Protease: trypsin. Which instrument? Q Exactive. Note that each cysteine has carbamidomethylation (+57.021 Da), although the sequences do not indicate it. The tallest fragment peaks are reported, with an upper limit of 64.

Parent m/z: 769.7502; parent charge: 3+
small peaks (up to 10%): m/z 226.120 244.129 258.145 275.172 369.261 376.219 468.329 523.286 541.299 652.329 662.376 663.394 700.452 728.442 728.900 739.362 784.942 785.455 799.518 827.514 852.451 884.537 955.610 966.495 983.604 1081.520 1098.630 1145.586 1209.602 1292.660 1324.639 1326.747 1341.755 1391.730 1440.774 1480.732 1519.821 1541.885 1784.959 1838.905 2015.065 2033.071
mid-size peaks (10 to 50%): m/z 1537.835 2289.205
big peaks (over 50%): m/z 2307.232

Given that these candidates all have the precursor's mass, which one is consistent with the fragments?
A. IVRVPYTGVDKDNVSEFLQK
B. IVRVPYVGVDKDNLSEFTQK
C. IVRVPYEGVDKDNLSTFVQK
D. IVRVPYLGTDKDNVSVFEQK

B. Matched b and y ions per candidate: 5 for A, 22 for B, 5 for C and 5 for D.

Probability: 99%
Ion assignments: y2-NH3 258.145, y2 275.172, b3 369.261, y3 376.219, b4 468.329, y4 523.286, y5 652.329, b12-H2O++ 662.376, a6 700.452, b6 728.442, y6 739.362, b14++ 784.942, a7 799.518, b7 827.514, y7 852.451, b8 884.537, a9 955.610, y8 966.495, b9 983.604, y9 1081.520, b10 1098.630, y10 1209.602, y11 1324.639, b12 1341.755, y13 1480.732, b16 1784.959, b18-H2O 2015.065, b18 2033.071, prec 2307.232